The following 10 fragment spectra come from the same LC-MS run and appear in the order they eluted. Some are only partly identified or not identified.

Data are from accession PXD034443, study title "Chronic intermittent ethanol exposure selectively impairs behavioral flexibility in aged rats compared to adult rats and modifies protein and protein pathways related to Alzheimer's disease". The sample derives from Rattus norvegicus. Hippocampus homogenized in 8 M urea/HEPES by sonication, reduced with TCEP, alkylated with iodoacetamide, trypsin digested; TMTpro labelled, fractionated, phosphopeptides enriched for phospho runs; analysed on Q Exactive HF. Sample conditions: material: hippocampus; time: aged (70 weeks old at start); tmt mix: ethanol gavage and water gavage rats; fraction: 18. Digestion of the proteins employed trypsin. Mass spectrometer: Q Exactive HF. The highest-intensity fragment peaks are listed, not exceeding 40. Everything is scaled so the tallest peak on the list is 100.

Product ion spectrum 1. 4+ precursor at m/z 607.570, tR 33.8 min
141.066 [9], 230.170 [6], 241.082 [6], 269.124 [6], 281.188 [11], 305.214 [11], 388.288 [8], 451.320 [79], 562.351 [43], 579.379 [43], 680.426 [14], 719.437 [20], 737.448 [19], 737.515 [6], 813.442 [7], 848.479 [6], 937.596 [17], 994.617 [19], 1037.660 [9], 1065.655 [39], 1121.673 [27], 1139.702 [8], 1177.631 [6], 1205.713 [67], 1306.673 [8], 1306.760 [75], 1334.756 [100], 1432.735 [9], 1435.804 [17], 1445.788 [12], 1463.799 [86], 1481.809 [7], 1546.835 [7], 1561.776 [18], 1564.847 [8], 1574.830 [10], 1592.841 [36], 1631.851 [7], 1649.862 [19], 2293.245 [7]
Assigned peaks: 305.214 (intact tag), 451.320 (y1), 562.351 (y2-NH3), 579.379 (y2), 680.426 (y3), 719.437 (y4-H2O), 737.448 (y4), 737.515 (b1), 848.479 (y5-H2O), 937.596 (b3), 994.617 (b4), 1037.660 (a5), 1065.655 (b5), 1205.713 (b7-H3PO4), 1334.756 (b8-H3PO4), 1432.735 (b8), 1463.799 (b9-H3PO4), 1561.776 (b9), 1592.841 (b10-H3PO4), 1649.862 (b11-H3PO4)
Call: (tmtpro)-K(tmtpro)AEGAGT(ph)EEEGTQK(tmtpro)
Posterior probability: 95%
Other contenders: n/a
Modified residues: a TMTpro tag on the N-terminus, a TMTpro tag on K1, phosphorylation on T7 and a TMTpro tag on K14; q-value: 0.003; Stretches of unproven order: A2-E3, G6-E8

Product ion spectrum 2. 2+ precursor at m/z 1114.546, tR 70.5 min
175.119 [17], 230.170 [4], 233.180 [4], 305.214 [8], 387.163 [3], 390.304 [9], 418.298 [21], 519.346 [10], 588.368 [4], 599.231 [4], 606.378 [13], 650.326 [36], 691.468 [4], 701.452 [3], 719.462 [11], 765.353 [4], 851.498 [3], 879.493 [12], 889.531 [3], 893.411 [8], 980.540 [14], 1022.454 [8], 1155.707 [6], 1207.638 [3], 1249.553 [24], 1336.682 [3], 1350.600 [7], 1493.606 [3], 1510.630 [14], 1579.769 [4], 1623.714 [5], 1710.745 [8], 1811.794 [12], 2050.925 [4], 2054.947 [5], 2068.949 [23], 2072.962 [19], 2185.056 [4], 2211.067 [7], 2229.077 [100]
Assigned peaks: 175.119 (y1), 305.214 (intact tag), 387.163 (y3-NH3), 390.304 (a1), 418.298 (b1), 519.346 (b2), 588.368 (b3-H2O), 599.231 (internal PEEQD), 606.378 (b3), 650.326 (y5), 691.468 (a4), 701.452 (b4-H2O), 719.462 (b4), 765.353 (y6), 851.498 (a5), 879.493 (b5), 893.411 (y7), 980.540 (b6), 1022.454 (y8)
Call: (tmtpro)-LTSIC(cam)TPEEQDFVNDR
Posterior probability: 99%
Other contenders: n/a
Modified residues: a TMTpro tag on the N-terminus and carbamidomethylation on C5; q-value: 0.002; Stretches of unproven order: P7-E8, F12-D15

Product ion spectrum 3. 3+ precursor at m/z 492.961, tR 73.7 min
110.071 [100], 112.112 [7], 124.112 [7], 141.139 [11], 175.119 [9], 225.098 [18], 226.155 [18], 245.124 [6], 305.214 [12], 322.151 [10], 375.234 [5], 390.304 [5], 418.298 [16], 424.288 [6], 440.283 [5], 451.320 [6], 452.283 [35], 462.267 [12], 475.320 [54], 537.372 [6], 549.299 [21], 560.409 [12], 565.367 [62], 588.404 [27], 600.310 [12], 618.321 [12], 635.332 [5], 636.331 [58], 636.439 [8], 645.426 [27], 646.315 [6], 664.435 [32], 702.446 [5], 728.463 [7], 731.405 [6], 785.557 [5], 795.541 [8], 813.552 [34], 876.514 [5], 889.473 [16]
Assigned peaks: 175.119 (y1), 245.124 (y2-NH3), 305.214 (intact tag), 375.234 (y3), 390.304 (a1), 418.298 (b1), 462.267 (y4), 475.320 (b2), 549.299 (y5), 560.409 (a3), 588.404 (b3), 600.310 (y6-H2O), 618.321 (y6), 645.426 (b4), 728.463 (b5-H2O), 731.405 (y7), 889.473 (y9)
Call: (tmtpro)-LGLGTLS(-h2o)SSLSR
Posterior probability: 45%
Other contenders: (tmtpro)-LGLGT(-h2o)LSSSLSR, 40%; another sequence or form, 15%

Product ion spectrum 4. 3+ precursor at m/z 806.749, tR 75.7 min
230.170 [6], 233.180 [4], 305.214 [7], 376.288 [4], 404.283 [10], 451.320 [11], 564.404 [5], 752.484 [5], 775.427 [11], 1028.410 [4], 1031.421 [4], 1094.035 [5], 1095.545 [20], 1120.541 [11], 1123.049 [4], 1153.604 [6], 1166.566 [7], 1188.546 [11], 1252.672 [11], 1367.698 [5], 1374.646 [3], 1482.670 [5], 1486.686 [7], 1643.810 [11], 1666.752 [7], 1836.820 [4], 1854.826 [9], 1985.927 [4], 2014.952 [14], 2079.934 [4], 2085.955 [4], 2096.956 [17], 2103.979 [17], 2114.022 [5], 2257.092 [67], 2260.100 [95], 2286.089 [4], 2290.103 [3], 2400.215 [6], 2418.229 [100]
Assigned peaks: no assignments
Call: unknown

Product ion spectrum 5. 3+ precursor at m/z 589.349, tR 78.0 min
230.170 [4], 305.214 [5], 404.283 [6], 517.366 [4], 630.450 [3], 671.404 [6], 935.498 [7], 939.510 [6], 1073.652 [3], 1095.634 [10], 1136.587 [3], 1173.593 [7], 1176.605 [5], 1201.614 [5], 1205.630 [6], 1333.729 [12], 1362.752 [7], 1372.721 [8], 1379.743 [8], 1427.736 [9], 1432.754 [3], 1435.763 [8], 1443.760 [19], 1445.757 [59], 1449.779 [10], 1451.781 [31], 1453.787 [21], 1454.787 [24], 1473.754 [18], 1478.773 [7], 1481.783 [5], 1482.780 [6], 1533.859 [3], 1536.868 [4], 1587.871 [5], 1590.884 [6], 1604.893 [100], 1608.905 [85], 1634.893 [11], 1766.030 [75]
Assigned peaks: 305.214 (intact tag), 404.283 (b1), 517.366 (b2), 630.450 (b3), 671.404 (y3), 1095.634 (b7), 1136.587 (y7), 1362.752 (y9), 1766.030 (prec)
Call: (tmtpro)-VLLLSQDYGK(tmtpro) plus a sodium ion in place of a proton (+21.982 Da), site not determined
Posterior probability: 30%
Other contenders: another sequence or form, 70%

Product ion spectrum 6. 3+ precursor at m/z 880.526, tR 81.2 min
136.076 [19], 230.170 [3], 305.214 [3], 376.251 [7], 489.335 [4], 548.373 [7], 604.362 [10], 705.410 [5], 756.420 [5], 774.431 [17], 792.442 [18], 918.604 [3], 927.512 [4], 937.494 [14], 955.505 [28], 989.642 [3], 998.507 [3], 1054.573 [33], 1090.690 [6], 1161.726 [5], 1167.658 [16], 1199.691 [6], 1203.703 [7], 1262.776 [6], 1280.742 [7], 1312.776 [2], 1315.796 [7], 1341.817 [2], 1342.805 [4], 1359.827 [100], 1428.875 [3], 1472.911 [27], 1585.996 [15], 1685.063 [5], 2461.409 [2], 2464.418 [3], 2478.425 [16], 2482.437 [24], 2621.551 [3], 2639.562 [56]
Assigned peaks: 136.076 (imm(Y)), 305.214 (intact tag), 376.251 (b1), 489.335 (b2), 548.373 (y2), 604.362 (b3), 705.410 (b4), 774.431 (b5-H2O), 792.442 (b5), 918.604 (y5), 927.512 (a6), 937.494 (b6-H2O), 955.505 (b6), 989.642 (y6), 1054.573 (b7), 1090.690 (y7), 1161.726 (y8), 1167.658 (b8), 1262.776 (y9), 1280.742 (b9), 1341.817 (y10-H2O), 1342.805 (y10-NH3), 1359.827 (y10), 1472.911 (y11), 1585.996 (y12), 1685.063 (y13), 2639.562 (prec)
Call: (tmtpro)-ALDTSYVILPTATATLRPK(tmtpro)
Posterior probability: 99%
Other contenders: n/a
Modified residues: a TMTpro tag on the N-terminus and a TMTpro tag on K19; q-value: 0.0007; Stretches of unproven order: T15-R17, P18-K19

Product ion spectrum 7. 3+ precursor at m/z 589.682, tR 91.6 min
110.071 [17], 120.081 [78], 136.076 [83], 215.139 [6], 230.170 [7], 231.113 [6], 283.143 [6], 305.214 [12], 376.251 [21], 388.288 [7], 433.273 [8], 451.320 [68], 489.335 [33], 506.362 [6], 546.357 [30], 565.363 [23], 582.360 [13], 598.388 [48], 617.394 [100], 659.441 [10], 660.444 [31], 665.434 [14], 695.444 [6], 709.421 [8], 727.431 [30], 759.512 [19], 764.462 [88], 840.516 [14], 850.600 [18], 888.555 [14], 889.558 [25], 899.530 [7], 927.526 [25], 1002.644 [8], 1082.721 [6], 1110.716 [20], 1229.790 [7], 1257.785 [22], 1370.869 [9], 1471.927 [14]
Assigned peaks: 120.081 (imm(F)), 136.076 (imm(Y)), 305.214 (intact tag), 376.251 (b1), 451.320 (y1), 489.335 (b2), 598.388 (y2), 617.394 (b3), 709.421 (y3-H2O), 727.431 (y3), 764.462 (b4), 840.516 (y4), 899.530 (a5), 927.526 (b5)
Call: (tmtpro)-AIQFYLEFK(tmtpro)
Posterior probability: 99%
Other contenders: n/a
Modified residues: a TMTpro tag on the N-terminus and a TMTpro tag on K9; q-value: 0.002; Stretches of unproven order: none

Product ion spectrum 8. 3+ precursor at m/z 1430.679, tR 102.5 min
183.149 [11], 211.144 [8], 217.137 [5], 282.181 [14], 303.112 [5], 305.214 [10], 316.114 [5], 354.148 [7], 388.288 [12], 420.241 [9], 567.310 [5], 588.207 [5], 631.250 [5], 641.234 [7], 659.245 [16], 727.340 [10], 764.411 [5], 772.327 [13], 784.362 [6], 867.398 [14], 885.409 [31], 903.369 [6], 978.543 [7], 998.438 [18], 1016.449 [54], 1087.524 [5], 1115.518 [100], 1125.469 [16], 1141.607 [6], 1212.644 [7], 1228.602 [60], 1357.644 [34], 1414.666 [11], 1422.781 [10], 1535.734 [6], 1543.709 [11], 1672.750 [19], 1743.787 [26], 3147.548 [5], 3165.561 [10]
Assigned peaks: 183.149 (internal PI-CO), 211.144 (internal PI), 282.181 (internal API), 303.112 (internal C(cam)AA), 305.214 (intact tag), 316.114 (internal EGE), 354.148 (y3), 420.241 (b1), 567.310 (b2), 588.207 (internal PDGSC(cam)A), 727.340 (b3), 764.411 (internal DDTK(tmtpro)), 784.362 (b4), 867.398 (b5-H2O), 885.409 (b5), 998.438 (b6-H2O), 1016.449 (b6), 1087.524 (a7), 1115.518 (b7), 1125.469 (y11), 1228.602 (b8), 1357.644 (b9), 1414.666 (b10), 1543.709 (b11), 1672.750 (b12), 1743.787 (b13), 3147.548 (b23-H2O), 3165.561 (b23)
Call: (tmtpro)-DFC(cam)GTMVIEGEEAPIAYTLDDTK(tmtpro)PDGSC(cam)AAIMGF
Posterior probability: 90%
Other contenders: n/a
Modified residues: a TMTpro tag on the N-terminus, carbamidomethylation on C3, a TMTpro tag on K23 and carbamidomethylation on C28; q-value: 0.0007; Stretches of unproven order: P14-K23, P24-I31, M32-F34

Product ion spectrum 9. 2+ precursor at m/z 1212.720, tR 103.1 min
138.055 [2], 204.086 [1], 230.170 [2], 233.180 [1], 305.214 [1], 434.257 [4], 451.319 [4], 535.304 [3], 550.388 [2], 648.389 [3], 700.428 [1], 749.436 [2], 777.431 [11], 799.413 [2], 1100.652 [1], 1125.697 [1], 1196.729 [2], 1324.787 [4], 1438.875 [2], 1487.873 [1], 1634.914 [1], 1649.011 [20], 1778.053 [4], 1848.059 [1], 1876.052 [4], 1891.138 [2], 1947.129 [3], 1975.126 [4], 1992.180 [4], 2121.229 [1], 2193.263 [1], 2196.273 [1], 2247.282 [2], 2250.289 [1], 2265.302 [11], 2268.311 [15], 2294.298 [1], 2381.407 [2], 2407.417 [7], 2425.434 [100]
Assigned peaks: no assignments
Call: unknown

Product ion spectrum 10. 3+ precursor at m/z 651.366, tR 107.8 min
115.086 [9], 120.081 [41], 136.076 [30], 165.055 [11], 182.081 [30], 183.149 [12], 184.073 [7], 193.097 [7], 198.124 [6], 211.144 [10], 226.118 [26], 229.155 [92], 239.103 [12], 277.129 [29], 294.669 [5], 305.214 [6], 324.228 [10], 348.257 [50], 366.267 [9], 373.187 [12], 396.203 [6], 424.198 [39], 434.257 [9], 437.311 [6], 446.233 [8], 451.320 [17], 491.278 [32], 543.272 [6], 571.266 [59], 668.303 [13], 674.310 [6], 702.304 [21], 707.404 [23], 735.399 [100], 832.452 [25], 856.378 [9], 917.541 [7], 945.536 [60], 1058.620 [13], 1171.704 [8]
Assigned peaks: 120.081 (imm(F)), 136.076 (imm(Y)), 182.081 (y1), 183.149 (internal PL-CO), 198.124 (internal PQ-CO), 211.144 (internal PL), 226.118 (internal PQ), 239.103 (y2), 305.214 (intact tag), 324.228 (internal PLI), 373.187 (internal PQF), 434.257 (b1), 437.311 (internal PLIL), 491.278 (b2), 668.303 (y6), 707.404 (a4), 735.399 (b4), 832.452 (b5), 917.541 (a6), 945.536 (b6), 1058.620 (b7), 1171.704 (b8)
Call: (tmtpro)-EGPFPLILLPQFGGY
Posterior probability: 99%
Other contenders: n/a
Modified residues: a TMTpro tag on the N-terminus; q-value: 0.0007; Stretches of unproven order: P3-F4, P10-G13